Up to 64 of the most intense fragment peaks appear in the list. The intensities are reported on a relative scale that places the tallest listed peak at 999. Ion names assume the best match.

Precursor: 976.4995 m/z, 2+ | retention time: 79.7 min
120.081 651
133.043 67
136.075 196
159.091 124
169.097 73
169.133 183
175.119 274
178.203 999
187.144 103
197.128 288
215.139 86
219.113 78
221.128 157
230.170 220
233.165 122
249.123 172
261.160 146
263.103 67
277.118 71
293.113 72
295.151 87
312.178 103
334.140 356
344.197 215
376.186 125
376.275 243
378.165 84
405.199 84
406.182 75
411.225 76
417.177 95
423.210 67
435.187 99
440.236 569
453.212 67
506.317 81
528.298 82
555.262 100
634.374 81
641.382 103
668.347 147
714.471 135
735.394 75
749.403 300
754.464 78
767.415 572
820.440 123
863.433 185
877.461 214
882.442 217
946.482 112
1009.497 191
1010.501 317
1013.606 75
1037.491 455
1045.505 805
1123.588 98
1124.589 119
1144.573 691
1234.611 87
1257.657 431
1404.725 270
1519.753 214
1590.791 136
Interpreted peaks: 120.08: immonium F; 136.08: immonium Y; 175.12: y(1); 187.14: a(2); 197.13: b(2)-18; 215.14: b(2); 219.11: FA internal; 221.13: TF-28 internal; 233.17: FL-28 internal; 249.12: TF internal; 261.16: FL internal; 263.10: DF internal; 295.15: y(2)-17; 312.18: y(2); 334.14: FAD internal; 344.20: b(3)-18; 376.19: DFL internal; 378.17: VYD internal; 423.21: y(3)-17; 435.19: TFAD internal; 440.24: y(3); 555.26: y(4); 668.35: y(5); 749.40: y(6)-18; 767.42: y(6); 882.44: y(7); 1045.51: y(8); 1144.57: y(9); 1257.66: y(10); 1404.73: y(11); 1519.75: y(12); 1590.79: y(13)
Proposed sequence: ITFADFLVYDVLDQHR, very high, 99%
PTMs: none; Formula: C91H134N22O26; Mass error: +0.2 ppm; From protein: Glutathione S-transferase Mu 6 (Gstm6, O35660); Position in protein: 153-168; Measured neutral mass: 1950.984 Da

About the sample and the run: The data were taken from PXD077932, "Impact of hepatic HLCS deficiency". Material from Mus musculus was analysed. Conditions of this sample: run type: fraction series; material: liver; genotype: Hlcs floxed; time: 24 h fasted; tmt mix: eGFP-injected control and iCre-injected Hlcs liver knockout; fraction: 5. Protease used: trypsin. Fragment spectra were generated by HCD and measured on Orbitrap Fusion Lumos.